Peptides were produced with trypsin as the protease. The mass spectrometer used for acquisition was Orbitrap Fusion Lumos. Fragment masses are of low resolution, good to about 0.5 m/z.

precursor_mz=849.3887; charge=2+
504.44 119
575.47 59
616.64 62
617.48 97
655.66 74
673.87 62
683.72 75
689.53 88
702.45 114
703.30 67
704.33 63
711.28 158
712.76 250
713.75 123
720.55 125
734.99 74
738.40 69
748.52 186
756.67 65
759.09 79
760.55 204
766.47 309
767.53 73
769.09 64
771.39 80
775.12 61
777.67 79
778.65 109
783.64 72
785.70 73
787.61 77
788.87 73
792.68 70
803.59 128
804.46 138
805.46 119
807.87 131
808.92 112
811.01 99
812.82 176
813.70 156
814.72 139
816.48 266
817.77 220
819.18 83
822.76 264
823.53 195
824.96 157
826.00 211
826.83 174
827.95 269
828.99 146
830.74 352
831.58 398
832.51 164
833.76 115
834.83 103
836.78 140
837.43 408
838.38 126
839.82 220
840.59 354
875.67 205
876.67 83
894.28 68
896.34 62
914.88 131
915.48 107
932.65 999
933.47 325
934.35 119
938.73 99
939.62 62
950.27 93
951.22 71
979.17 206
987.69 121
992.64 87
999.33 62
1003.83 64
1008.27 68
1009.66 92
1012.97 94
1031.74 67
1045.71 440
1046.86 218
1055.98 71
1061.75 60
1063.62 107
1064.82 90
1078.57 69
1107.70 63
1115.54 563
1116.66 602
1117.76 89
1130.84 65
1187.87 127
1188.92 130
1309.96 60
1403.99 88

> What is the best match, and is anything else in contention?
YMSEAALGDANEDAIK [99%]

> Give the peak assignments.
932.65 [y9] | 1116.66 [y11] | 1045.71 [y10] | 840.59 [precursor-H2O 2+] | 933.47 [y9 M+1] | 766.47 [b7] | 1046.86 [y10 M+1] | 875.67 [y8] | 760.55 [y7] | 748.52 [b7-H2O] | 1187.87 [y12] | 702.45 [y14 2+] | 1009.66 [b10] | 1117.76 [y11 M+1] | 689.53 [y6] | 876.67 [y8 M+1] | 767.53 [b7 M+1] | 738.40 [a7] | 575.47 [y5]